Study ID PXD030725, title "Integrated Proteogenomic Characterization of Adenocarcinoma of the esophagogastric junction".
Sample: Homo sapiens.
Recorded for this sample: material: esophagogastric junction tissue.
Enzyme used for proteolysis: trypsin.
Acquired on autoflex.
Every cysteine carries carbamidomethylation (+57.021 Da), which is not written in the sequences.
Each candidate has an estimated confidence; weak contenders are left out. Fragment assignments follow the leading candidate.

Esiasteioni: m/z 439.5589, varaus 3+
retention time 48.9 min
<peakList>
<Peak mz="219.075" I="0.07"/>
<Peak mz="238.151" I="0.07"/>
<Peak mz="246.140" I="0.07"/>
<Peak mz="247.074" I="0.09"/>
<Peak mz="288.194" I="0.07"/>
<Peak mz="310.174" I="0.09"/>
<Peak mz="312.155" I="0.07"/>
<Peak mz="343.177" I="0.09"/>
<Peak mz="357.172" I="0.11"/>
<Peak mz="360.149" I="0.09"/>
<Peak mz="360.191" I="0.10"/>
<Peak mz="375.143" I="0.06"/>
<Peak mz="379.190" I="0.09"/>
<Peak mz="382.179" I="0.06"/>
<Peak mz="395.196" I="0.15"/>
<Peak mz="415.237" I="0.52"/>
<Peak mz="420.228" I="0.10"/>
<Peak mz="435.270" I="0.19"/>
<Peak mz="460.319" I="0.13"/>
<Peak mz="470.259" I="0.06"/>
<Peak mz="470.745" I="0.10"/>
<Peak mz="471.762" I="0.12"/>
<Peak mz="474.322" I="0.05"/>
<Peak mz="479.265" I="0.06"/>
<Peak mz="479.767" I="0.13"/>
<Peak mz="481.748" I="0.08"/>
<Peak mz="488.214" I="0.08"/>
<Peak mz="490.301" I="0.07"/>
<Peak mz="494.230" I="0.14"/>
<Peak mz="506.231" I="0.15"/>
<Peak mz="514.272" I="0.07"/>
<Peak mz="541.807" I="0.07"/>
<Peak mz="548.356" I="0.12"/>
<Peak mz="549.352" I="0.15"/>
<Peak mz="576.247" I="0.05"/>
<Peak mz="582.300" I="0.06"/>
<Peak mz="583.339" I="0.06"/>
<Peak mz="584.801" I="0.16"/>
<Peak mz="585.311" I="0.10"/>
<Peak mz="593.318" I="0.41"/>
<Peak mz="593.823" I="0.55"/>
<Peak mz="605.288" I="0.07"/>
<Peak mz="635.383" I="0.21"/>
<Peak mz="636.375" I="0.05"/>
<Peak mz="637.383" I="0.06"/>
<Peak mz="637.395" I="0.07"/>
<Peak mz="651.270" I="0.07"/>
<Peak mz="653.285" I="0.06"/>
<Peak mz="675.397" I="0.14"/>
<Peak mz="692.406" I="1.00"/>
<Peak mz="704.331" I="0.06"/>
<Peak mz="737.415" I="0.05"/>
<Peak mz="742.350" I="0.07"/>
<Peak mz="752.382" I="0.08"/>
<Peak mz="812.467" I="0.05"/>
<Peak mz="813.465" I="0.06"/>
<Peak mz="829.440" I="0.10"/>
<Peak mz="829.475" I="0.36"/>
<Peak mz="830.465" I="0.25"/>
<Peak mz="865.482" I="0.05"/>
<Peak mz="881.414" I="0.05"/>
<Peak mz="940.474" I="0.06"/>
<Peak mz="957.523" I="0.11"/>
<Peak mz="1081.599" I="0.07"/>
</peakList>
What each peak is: y3+ +FLR (435.270), y4+ +L (548.356), y5+ +S (635.383), y6+ +G (692.406), y7++ +H (415.237), y8+ +Q (957.523), y8++ (479.265), y10++ +DL (593.318), b2+ +MD (247.074), b4+ +LQ (488.214), y8-H2O++ (470.259), y10-NH3++ (584.801), b9-H2O++ (506.231), internal DLQH (494.230), y10++ isotope (593.823)
Proposed sequence: MDLQHGSLFLR
Assignment confidence: 99%
Formula: C58H93N17O16S; Calculated monoisotopic mass: 1315.6707 Da; Precursor error: -12.0 ppm; Explained intensity: 47%; Cleavages seen: 8 of 10; Source protein: L-lactate dehydrogenase A chain (LDHA, P00338); Location: 63-73; Taxon: Homo sapiens; Precursor neutral mass: 1315.655 Da; Order taken from the database: F9-R11